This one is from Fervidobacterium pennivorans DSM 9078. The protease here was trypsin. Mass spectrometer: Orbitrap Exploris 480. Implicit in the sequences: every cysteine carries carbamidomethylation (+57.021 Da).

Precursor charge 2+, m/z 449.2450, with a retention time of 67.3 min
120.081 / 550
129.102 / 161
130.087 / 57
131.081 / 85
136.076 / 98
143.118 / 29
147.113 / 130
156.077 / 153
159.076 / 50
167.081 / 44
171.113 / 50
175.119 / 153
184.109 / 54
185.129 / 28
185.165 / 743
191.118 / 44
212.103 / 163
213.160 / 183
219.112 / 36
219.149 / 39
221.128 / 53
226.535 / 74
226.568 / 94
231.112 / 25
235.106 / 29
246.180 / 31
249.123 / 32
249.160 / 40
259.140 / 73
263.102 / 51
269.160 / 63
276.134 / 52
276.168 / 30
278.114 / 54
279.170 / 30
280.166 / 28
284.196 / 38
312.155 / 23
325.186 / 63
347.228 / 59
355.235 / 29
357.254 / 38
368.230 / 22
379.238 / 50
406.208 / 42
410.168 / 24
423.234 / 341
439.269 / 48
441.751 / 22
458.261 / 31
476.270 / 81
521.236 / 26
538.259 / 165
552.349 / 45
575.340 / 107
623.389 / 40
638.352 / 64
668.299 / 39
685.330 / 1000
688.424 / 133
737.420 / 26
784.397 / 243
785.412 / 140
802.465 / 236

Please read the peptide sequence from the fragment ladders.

In neutral form, the 2+ precursor at m/z 449.2450 has a mass of 896.475 Da.

y series, reading in from the C-terminus, initial value water plus a proton (19.018):
y1 175.119: +156.101 = R
y2 276.168: +101.049 = T
y3 423.234: +147.066 = F
y4 538.259: +115.025 = D
y5 685.330: +147.071 = F
y6 784.397: +99.067 = V
Subtract the last y ion from the whole peptide (MH+): 113.09 = L/I

The peptide comes out as IVFDFTR, calculated mass 896.476 Da. Caveat: nothing in these steps tells L from I.

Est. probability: 0.99
Annotated peaks: y5 at 685.330 | a2 at 185.165 | immonium F at 120.081 | y3 at 423.234 | y6 at 784.397 | b2 at 213.160 | y4 at 538.259 | y1 at 175.119 | y2-NH3 at 259.140 | internal FT-CO at 221.128 | internal FD at 263.102 | y3-NH3 at 406.208 | y5-NH3 at 668.299 | internal FT at 249.123 | y2 at 276.168 | internal FD-CO at 235.106 | y4-NH3 at 521.236 | internal FT-H2O at 231.112 | internal FDF at 410.168